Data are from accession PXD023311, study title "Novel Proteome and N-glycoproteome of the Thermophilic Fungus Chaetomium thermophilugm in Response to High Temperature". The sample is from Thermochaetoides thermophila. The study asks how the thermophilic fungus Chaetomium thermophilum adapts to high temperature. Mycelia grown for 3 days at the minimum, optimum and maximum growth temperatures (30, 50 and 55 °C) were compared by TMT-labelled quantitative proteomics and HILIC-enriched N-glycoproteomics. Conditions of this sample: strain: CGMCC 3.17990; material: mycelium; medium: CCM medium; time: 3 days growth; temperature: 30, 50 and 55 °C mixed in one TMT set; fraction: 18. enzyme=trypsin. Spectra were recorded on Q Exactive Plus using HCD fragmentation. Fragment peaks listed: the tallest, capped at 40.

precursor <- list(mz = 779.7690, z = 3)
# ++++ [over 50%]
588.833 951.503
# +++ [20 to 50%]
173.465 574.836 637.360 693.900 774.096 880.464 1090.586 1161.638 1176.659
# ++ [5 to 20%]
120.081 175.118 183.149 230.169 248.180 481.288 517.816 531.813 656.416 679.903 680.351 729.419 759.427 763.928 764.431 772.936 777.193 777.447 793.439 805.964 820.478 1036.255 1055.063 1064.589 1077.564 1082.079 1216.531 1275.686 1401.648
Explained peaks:
imm. F: 120.08
y(1): 175.12
tag ion: 230.17
b(5)^2: 481.29
b(6)^2: 531.81
b(7)^2: 588.83
b(8)^2: 637.36
y(5): 680.35
b(9)^2: 693.90
b(10)^2: 729.42
b(11)-H2O^2: 763.93
b(11)-H2O^2 13C: 764.43
b(11)^2: 772.94
parent-NH3^3: 774.10
y(6): 793.44
b(12)-H2O^2: 820.48
y(7): 880.46
y(8): 951.50
y(9): 1064.59
y(10): 1161.64
b(7): 1176.66
y(11): 1275.69
Hits:
#1 (+229.16)-GK(+229.16)ETSTNPIASIFAWTR [99%]
Chemical formula: C100[13C]8H171N25[15N]2O30 | Theoretical neutral mass: 2336.2894 Da | From protein: Isocitrate dehydrogenase [NADP] (CTHT_0046180, G0S9K2) | Order not fixed by the main ion series: G1-S5, F13-T16